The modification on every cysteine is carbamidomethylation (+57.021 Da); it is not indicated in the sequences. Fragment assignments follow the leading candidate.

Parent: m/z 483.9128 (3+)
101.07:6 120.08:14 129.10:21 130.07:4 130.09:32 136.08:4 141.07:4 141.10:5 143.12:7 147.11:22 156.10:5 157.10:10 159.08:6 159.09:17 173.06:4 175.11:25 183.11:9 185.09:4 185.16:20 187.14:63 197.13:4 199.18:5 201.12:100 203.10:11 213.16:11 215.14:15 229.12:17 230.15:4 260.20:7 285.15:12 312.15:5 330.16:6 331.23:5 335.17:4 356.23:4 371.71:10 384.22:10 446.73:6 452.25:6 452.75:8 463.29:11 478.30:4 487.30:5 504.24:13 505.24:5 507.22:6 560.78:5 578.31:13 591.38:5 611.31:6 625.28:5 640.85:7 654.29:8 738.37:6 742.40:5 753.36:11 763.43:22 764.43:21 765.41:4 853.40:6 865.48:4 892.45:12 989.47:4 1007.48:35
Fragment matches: 147.11 is y1 +K, 463.29 is y4 +STK, 578.31 is y5 +D, 892.45 is y8 +GAW, 446.73 is y8++, 1007.48 is y9 +D, 504.24 is y9++, 560.78 is y10++ +I, 611.31 is y11++ +T, 229.12 is b2 +DL, 330.16 is b3 +T, 129.10 is y1-H2O, 130.09 is y1-NH3, 989.47 is y9-H2O, 312.15 is b3-H2O, 201.12 is a2, 173.06 is internal DG, 187.14 is internal LT-CO, 197.13 is internal LT-H2O, 215.14 is internal LT, 230.15 is internal TK, 159.09 is W immonium
Assignment: DLTIDGAWDSTKK
Match confidence: very high, 99%
Could also be: none found
Modifications: none
Chemical formula: C63H100N16O23
Theoretical neutral mass: 1448.7147 Da
Precursor mass error: +1.3 ppm
Matched intensity: 55%
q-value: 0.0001
Measured neutral mass: 1448.717 Da
Residues the ladder does not order: D1-L2, G6-W8, S10-K12

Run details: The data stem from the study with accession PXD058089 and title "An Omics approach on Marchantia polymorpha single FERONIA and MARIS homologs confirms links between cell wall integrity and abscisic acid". The sample originates from Marchantia polymorpha. Conditions of this sample: run type: fraction series; material: thallus with rhizoids; pooled conditions: Tak-1, Tak-2, Mpfer-1, Mpmri-1; extract: strong cation exchange fractionation; fraction: SCX fraction 5. Proteins were cut into peptides with trypsin. MS instrument: Q Exactive Plus | fragmentation: HCD.